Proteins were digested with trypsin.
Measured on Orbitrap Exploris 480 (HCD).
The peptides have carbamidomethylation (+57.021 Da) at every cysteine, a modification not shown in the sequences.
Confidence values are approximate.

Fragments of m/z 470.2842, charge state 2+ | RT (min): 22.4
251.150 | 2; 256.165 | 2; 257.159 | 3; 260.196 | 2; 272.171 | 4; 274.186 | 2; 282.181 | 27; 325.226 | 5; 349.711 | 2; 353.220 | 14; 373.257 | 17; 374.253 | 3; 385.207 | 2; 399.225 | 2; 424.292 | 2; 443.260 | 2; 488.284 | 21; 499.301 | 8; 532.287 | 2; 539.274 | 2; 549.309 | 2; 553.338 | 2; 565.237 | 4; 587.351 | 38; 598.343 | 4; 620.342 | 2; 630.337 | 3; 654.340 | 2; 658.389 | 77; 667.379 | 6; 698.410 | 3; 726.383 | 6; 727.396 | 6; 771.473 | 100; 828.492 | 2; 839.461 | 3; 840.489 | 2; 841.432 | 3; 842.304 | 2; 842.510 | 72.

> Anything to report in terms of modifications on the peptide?
Negative.

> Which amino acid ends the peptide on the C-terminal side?
R, arginine.

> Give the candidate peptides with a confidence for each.
PALAVDVVR
Conf.: near certain

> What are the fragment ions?
ion	m/z
int. ALA	256.165
y2-NH3	257.159
y2	274.186
b3	282.181
a4	325.226
b4	353.220
y3	373.257
int. AVDV	385.207
int. LAVD	399.225
y4	488.284
b6-H2O	549.309
y5	587.351
y6	658.389
y7	771.473
y8	842.510

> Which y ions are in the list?
y2, y3, y4, y5, y6, y7 and y8.